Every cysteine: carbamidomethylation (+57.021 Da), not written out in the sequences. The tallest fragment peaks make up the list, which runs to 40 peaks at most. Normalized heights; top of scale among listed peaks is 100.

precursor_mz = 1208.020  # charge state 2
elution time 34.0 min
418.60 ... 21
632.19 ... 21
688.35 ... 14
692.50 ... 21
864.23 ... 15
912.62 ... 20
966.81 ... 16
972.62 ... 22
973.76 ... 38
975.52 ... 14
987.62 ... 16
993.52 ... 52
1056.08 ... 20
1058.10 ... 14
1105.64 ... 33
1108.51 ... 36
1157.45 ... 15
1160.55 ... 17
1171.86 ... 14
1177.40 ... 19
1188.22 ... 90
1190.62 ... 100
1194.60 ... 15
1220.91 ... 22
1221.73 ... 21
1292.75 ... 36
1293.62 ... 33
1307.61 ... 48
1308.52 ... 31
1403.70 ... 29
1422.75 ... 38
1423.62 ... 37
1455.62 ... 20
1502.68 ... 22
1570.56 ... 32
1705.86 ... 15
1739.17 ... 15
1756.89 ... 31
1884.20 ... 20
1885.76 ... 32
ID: LGMEVEGEDYALDEGDCIMIR (probable, 90%)
Mods: only the fixed ones
Theoretical neutral mass: 2414.0440 Da
Explained intensity: 49%
Cleavages seen: 10 of 20
Precursor neutral mass: 2414.025 Da
Peak labels:
418.60 ... 21 n/a
632.19 ... 21 n/a
688.35 ... 14 a7
692.50 ... 21 y5
864.23 ... 15 y7
912.62 ... 20 n/a
966.81 ... 16 n/a
972.62 ... 22 n/a
973.76 ... 38 n/a
975.52 ... 14 y8-H2O
987.62 ... 16 n/a
993.52 ... 52 y8
1056.08 ... 20 n/a
1058.10 ... 14 n/a
1105.64 ... 33 b10-H2O
1108.51 ... 36 y9
1157.45 ... 15 n/a
1160.55 ... 17 n/a
1171.86 ... 14 n/a
1177.40 ... 19 n/a
1188.22 ... 90 n/a
1190.62 ... 100 n/a
1194.60 ... 15 b11
1220.91 ... 22 n/a
1221.73 ... 21 n/a
1292.75 ... 36 y11
1293.62 ... 33 y11 M+1
1307.61 ... 48 b12
1308.52 ... 31 b12 M+1
1403.70 ... 29 n/a
1422.75 ... 38 b13
1423.62 ... 37 b13 M+1
1455.62 ... 20 y12
1502.68 ... 22 n/a
1570.56 ... 32 y13
1705.86 ... 15 b16-H2O
1739.17 ... 15 n/a
1756.89 ... 31 y15
1884.20 ... 20 n/a
1885.76 ... 32 y16

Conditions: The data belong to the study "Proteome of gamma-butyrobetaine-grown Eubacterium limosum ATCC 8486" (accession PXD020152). The sample comes from Eubacterium limosum. Cells lysed (RIPA, urea/thiourea), TCA precipitated, reduced, alkylated, trypsin digested; online 2D LC (high-pH C18 in 8 fractions, then low-pH C18) on Orbitrap Fusion, data-dependent MS/MS. The sample: strain: ATCC 8486; genome: CP019962.1; material: cells; treatment: gamma-butyrobetaine as growth substrate; dose: 50 mM; medium: defined anaerobic low salt medium. Proteolysis was carried out with trypsin. Spectrometer: Orbitrap Fusion. Fragments were measured at unit resolution, so match them within 0.5 m/z.